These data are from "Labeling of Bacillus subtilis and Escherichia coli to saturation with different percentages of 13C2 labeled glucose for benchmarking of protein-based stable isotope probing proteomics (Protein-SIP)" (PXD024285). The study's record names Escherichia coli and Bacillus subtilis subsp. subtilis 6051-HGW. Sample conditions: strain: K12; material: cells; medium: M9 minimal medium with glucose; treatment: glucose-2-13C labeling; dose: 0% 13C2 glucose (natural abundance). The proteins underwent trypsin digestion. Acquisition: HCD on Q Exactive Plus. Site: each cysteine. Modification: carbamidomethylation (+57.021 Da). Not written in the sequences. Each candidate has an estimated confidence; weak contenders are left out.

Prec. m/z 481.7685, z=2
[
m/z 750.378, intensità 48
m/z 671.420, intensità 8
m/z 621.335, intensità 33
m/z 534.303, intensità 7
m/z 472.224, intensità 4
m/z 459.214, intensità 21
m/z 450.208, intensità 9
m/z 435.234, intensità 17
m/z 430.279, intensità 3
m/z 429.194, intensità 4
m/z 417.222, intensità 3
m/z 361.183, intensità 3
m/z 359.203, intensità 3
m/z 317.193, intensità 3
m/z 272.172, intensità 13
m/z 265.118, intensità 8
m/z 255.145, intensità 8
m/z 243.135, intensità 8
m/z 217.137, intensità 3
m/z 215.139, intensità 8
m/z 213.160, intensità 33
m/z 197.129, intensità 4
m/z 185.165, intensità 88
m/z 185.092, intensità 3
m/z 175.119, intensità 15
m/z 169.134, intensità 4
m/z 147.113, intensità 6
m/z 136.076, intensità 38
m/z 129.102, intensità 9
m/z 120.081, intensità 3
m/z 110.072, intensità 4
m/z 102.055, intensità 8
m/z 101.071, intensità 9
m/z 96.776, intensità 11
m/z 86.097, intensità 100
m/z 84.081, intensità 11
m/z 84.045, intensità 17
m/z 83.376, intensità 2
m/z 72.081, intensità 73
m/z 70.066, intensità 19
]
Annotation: y1 at 175.12; y2 at 272.17; y3 at 435.23; y4 at 534.30; y5 at 621.34; y6 at 750.38; b2 at 213.16; y2-NH3 at 255.15; y3-H2O at 417.22; a2 at 185.17; internal LE-CO at 215.14; internal LE at 243.14; imm P at 70.07; imm V at 72.08; imm E-H2O at 84.05; imm L/I at 86.10; imm E at 102.06; imm Y at 136.08
First choice: VLESVYPR
Match confidence: very high, 99%
Could also be: -
Mods: none | Elemental formula: C44H71N11O13 | Mass error: -0.9 ppm | Share of listed intensity explained: 80% | From protein: Uncharacterized protein YjcZ (yjcZ, P39267) | Residues: 12-19 | Organism: Escherichia coli | Stretches of unproven order: V1-L2